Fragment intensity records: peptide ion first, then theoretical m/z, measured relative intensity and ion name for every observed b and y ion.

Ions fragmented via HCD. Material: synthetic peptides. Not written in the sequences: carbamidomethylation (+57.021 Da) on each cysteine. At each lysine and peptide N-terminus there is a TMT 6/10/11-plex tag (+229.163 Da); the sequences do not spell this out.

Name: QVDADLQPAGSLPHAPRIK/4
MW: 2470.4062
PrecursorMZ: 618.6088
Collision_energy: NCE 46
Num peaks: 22
358.23 330 b1
371.76 30 y4++
376.28 120 y1
407.28 20 y5++
457.30 160 b2
475.81 30 y6++
489.36 50 y2
524.33 310 y7++
572.32 420 b3
580.88 50 y8++
624.39 30 y9++
643.36 120 b4
652.90 110 y10++
688.42 140 y11++
736.95 170 y12++
742.51 80 y4
758.39 999 b5
813.55 50 y5
871.47 70 b6
950.61 40 y6
999.53 20 b7
1047.66 140 y7

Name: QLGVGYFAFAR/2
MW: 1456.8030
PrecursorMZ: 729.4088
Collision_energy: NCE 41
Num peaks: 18
175.12 849 y1
246.16 120 y2
358.23 999 b1
393.22 80 y3
464.26 120 y4
471.31 250 b2
528.33 490 b3
611.33 80 y5
627.40 330 b4
684.42 739 b5
774.39 70 y6
831.41 210 y7
847.49 669 b6
930.48 80 y8
987.50 360 y9
994.56 270 b7
1065.59 170 b8
1100.59 350 y10

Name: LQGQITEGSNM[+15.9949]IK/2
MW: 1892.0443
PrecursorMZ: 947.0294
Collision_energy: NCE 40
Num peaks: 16
343.25 749 b1
376.28 739 y1
471.31 609 b2
489.36 270 y2
528.33 320 b3
636.40 20 y3
656.39 999 b4
769.48 370 b5
870.52 210 b6
894.49 20 y6
999.57 200 b7
1023.53 10 y7
1056.59 110 b8
1124.58 20 y8
1143.62 90 b9
1257.66 150 b10

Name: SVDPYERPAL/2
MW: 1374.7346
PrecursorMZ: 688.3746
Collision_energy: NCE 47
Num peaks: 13
132.10 20 y1
203.14 50 y2
300.19 220 y3
317.20 410 b1
416.27 200 b2
456.29 120 y4
531.30 999 b3
585.34 20 y5
628.35 110 b4
748.40 10 y6
791.41 50 b5
845.45 440 y7
920.46 20 b6

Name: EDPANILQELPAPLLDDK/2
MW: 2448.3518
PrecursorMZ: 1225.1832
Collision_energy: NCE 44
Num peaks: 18
359.21 210 b1
376.28 350 y1
474.24 999 b2
491.30 210 y2
571.29 80 b3
606.33 80 y3
642.33 130 b4
719.41 80 y4
756.37 490 b5
832.50 20 y5
869.46 190 b6
929.55 190 y6
982.54 110 b7
1000.59 40 y7
1097.64 80 y8
1110.60 70 b8
1210.72 10 y9
1239.64 50 b9

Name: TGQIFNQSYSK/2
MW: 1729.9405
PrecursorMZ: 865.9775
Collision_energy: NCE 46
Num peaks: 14
331.22 250 b1
376.28 160 y1
388.24 420 b2
463.31 170 y2
516.30 999 b3
626.37 60 y3
629.38 220 b4
713.40 80 y4
776.45 80 b5
841.46 20 y5
890.49 80 b6
955.50 20 y6
1018.55 20 b7
1102.57 10 y7

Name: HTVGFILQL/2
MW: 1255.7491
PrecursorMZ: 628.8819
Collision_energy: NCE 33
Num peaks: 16
132.10 30 y1
260.16 260 y2
312.69 160 b4++
367.23 90 b1
373.24 80 y3
386.22 909 b5++
442.76 849 b6++
468.28 90 b2
499.31 150 b7++
563.33 50 b8++
567.35 150 b3
624.37 240 b4
771.44 999 b5
884.52 789 b6
997.60 420 b7
1125.66 10 b8

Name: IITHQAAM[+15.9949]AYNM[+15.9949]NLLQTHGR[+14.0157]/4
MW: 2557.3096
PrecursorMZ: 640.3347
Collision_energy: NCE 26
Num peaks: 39
189.13 30 y1
192.11 20 y3++
242.63 40 y4++
246.16 90 y2
306.66 60 y5++
343.25 20 b1
347.73 120 b4++
363.21 150 y6++
383.21 120 y3
411.76 500 b5++
419.75 40 y7++
447.27 350 b6++
476.77 40 y8++
482.79 180 b7++
484.26 290 y4
532.25 30 y13+++
550.29 40 y9++
556.31 170 b8++
557.39 70 b3
591.83 280 b9++
607.31 60 y10++
612.32 999 y5
622.30 70 y16+++
667.98 30 y17+++
673.36 180 b10++
688.84 70 y11++
694.44 200 b4
724.36 90 y12++
725.41 649 y6
730.38 240 b11++
797.88 90 y13++
803.90 180 b12++
833.40 130 y14++
838.49 30 y7
860.92 360 b13++
868.91 170 y15++
917.46 100 b14++
952.53 60 y8
974.01 30 b15++

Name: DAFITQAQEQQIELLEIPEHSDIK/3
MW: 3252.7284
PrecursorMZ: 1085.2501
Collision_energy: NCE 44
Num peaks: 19
345.20 270 b1
376.28 300 y1
414.74 40 y5++
416.23 390 b2
489.36 420 y2
563.30 999 b3
604.39 120 y3
676.39 719 b4
691.42 250 y4
777.43 360 b5
828.48 110 y5
905.49 400 b6
957.52 40 y6
976.53 280 b7
1054.57 160 y7
1104.59 150 b8
1167.66 20 y8
1233.63 100 b9
1361.69 40 b10

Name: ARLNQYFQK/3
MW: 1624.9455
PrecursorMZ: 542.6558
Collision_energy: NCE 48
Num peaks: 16
229.16 303 b2++
285.70 38 b3++
301.21 367 b1
342.72 177 b4++
376.28 999 y1
406.75 316 b5++
457.31 139 b2
488.28 164 b6++
504.33 544 y2
561.82 89 b7++
570.39 101 b3
625.85 25 b8++
651.40 392 y3
684.44 329 b4
812.49 126 b5
814.47 89 y4

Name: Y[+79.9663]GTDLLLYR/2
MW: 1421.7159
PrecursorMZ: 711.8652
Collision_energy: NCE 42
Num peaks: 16
175.12 849 y1
338.18 250 y2
451.27 170 y3
473.20 140 b1
530.22 50 b2
564.35 110 y4
631.27 50 b3
677.43 639 y5
746.30 999 b4
792.46 50 y6
859.38 450 b5
893.51 30 y7
950.53 90 y8
972.46 260 b6
1085.55 50 b7
1248.61 40 b8

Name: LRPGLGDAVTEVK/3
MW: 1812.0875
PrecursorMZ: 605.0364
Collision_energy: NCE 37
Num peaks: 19
250.18 10 b2++
343.25 40 b1
376.28 170 y1
469.78 490 b7++
475.34 170 y2
499.36 20 b2
505.30 140 b8++
554.84 110 b9++
604.39 130 y3
605.36 999 b10++
669.88 110 b11++
705.43 240 y4
719.42 30 b12++
804.50 40 y5
875.54 90 y6
938.56 80 b7
1009.60 50 b8
1108.67 20 b9
1338.76 30 b11